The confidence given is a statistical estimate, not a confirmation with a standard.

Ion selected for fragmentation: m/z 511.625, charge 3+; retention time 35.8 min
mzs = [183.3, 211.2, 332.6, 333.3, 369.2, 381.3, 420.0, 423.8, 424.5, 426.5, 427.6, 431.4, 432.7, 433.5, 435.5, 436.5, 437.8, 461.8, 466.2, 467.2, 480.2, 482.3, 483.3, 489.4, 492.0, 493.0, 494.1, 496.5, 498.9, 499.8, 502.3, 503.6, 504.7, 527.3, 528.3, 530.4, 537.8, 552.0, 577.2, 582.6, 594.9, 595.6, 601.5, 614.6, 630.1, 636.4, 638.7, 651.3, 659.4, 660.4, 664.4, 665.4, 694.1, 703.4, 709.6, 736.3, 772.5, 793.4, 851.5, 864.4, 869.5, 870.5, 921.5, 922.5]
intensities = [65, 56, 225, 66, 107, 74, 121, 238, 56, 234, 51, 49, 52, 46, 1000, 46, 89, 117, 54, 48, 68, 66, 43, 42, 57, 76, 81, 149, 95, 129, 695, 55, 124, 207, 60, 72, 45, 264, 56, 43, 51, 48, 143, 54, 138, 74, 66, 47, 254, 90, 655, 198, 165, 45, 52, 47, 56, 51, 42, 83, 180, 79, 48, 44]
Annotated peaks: y4 (431.4); y5 (530.4); y6 (659.4); y7 (772.5); y8 (869.5); y8²⁺ (435.5); b5 (527.3); b6 (664.4); b6²⁺ (332.6); b8²⁺ (437.8); b9²⁺ (502.3); b10²⁺ (552.0); b11²⁺ (601.5); b12²⁺ (630.1); b13²⁺ (694.1); y8-H2O (851.5); y8-H2O²⁺ (426.5); b5 isotope (528.3); y6 isotope (660.4); b6 isotope (665.4); y8 isotope (870.5)
Suggested sequence: RLGAEHPIEVVGQK
P(correct): 99%
Modifications: none; Formula: C67H113N21O20; Calculated mass: 1531.8471 Da; Explained intensity: 62%; Bonds covered: 9 of 13; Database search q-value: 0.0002; Source protein: Ketol-acid reductoisomerase (NADP(+)) (ilvC, A0A1E7YUT8); Measured neutral mass: 1531.853 Da; Order taken from the database: R1-E5

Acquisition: Organism of origin: Acidithiobacillus caldus. The sample: strain: DSM 8584; genome: GCF_000175575.2; setting: axenic continuous culture, 38 °C; medium: Mackintosh basal salt medium with 5 mM potassium tetrathionate, pH 2.0. Proteins were cut into peptides with trypsin. Acquisition details: instrument LTQ Orbitrap Elite, fragmentation CID. Fragment m/z values are accurate only to about 0.5.